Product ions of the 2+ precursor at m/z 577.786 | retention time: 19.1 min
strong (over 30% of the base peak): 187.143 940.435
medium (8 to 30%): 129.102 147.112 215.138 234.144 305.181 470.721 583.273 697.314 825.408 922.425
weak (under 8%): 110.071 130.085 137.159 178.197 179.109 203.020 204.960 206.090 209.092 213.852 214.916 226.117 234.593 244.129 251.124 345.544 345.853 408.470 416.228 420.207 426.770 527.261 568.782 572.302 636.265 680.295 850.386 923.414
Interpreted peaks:
mz,ion
187.143,a2
940.435,y8
129.102,y1-H2O
697.314,y6
305.181,y3
825.408,y7
147.112,y1
234.144,y2
470.721,y8++
215.138,b2
922.425,y8-H2O
583.273,y5
244.129,int(DK)
420.207,y4
923.414,y8-NH3
130.085,y1-NH3
568.782,precursor-H2O++
572.302,b5
850.386,b7
527.261,y9++
Putative peptide: TIDKNYDASK 0.99
Molecular formula: C49H79N13O19
Calculated mass: 1153.5615 Da
Intensity explained: 83%
Cleavages seen: 9 of 9
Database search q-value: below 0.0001
From protein: Organic solvent tolerance protein OstA-like protein (Fjoh_4586, A5FB33)
Location: 543-552
Order not shown by the fragments: none

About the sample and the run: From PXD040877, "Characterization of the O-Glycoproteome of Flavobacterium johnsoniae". This sample is of Flavobacterium johnsoniae UW101 origin. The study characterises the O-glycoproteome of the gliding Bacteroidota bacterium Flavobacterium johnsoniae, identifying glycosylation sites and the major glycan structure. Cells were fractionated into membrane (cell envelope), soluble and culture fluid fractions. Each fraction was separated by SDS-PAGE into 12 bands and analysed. Sample conditions: strain: UW101; extract: SDS-PAGE gel bands, trypsin digest. Digestion enzyme: trypsin. These spectra were measured on Orbitrap Fusion Lumos.